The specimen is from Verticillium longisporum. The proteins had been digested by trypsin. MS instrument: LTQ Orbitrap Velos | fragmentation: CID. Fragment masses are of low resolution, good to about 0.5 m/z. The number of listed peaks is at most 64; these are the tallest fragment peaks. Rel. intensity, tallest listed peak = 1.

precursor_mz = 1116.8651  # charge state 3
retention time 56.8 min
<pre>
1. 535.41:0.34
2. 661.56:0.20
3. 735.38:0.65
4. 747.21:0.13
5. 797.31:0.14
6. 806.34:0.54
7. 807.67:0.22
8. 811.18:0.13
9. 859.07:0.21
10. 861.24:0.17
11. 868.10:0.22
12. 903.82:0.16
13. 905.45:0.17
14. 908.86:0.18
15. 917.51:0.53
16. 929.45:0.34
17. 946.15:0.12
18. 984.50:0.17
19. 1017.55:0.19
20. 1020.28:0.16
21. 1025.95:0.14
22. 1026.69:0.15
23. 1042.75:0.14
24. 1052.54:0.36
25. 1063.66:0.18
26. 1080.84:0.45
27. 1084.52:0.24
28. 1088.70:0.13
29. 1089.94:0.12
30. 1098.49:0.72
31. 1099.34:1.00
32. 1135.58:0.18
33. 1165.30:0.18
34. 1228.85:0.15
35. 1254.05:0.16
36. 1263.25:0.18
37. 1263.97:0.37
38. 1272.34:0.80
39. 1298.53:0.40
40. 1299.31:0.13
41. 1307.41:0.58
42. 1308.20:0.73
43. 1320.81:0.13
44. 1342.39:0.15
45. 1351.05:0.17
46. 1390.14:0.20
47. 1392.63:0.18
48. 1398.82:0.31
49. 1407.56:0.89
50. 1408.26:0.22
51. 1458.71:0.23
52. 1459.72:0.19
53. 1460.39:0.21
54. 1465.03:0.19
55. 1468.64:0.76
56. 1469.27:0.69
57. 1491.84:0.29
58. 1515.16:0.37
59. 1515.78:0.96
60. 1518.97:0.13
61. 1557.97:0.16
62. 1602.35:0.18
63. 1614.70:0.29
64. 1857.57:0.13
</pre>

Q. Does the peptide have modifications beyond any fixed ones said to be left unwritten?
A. Yes, the peptide bears carbamidomethylation on C20.

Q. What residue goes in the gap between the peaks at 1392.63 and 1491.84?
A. The difference is 99.21, which corresponds to valine (V), residue mass 99.07.

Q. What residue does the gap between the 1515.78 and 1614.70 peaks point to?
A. A residue mass of 99.07, that of valine (V), matches the observed gap of 98.92.

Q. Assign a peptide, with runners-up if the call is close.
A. LADLPAGAIASHQFVNEVGC[Carbamidomethyl]YDDVASIDWSK
How sure: very strong

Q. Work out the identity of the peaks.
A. y4 (535.41), y6 (735.38), y7 (806.34), b17-H2O 2+ (859.07), b17 2+ (868.10), y8 (905.45), b18 2+ (917.51), y16 2+ (929.45), b19 2+ (946.15), y9 (1020.28), b20 2+ (1025.95), y18 2+ (1052.54), y10 (1135.58), b22 2+ (1165.30), y21 2+ (1228.85), b24-H2O 2+ (1263.25), y22 2+ (1263.97), b24 2+ (1272.34), y11 (1298.53), b25 2+ (1307.41), y23 2+ (1320.81), b26-H2O 2+ (1342.39), b26 2+ (1351.05), b14 (1392.63), b27-H2O 2+ (1398.82), b27 2+ (1407.56), y12 (1458.71), y12 isotope (1459.72), b28 2+ (1465.03), y27 2+ (1468.64), b15 (1491.84), y13 (1515.78), y14 (1614.70)

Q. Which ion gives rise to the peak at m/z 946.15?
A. mz=946.15; ion=b19 2+; description=the first 19 residues (LADLPAGAIASHQFVNEVG), charge 2+